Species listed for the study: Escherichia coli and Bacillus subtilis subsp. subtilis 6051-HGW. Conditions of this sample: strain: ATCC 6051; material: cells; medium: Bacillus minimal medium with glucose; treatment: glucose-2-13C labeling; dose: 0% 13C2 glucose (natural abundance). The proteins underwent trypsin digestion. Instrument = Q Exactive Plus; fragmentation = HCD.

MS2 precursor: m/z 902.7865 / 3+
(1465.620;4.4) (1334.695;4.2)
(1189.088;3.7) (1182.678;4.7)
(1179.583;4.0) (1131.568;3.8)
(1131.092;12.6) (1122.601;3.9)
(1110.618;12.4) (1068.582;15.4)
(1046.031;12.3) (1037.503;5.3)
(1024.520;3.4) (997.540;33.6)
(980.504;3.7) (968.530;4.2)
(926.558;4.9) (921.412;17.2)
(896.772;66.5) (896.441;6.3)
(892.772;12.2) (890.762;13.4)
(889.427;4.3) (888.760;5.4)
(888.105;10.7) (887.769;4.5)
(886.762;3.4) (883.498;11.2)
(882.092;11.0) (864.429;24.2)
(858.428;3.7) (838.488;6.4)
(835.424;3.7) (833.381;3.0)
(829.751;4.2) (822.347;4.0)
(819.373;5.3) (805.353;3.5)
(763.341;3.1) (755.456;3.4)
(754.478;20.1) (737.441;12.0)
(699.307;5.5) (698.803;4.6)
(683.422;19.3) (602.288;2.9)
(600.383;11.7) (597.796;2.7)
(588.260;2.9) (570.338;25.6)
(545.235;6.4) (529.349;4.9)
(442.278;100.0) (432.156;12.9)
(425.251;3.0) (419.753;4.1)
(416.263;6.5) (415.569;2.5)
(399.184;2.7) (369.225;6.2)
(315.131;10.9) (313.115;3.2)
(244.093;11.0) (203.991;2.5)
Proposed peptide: MANDIYNVGSTTSELINEALQPGLR (very likely)
Intensity explained: 56%; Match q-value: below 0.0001; From protein: SPbeta prophage-derived pesticidal crystal protein-like YokG (yokG, O32000); Protein's organism: Bacillus subtilis; Residues whose order the peaks leave open: M1-A2, N3-D4, Y6-N7, G9-L15, E18-A19, P22-R25
Annotated peaks: 442.278 (y4); 570.338 (y5); 683.422 (y6); 883.498 (y8); 997.540 (y9); 1110.618 (y10); 835.424 (y23(3+)); 432.156 (b4); 545.235 (b5); 822.347 (b7); 921.412 (b8); 425.251 (y4-17); 737.441 (y7-17); 369.225 (y7-17(2+)); 980.504 (y9-17); 1465.620 (b14-18); 896.772 (precursor-18(3+)); 244.093 (int(NE)); 315.131 (int(NEA))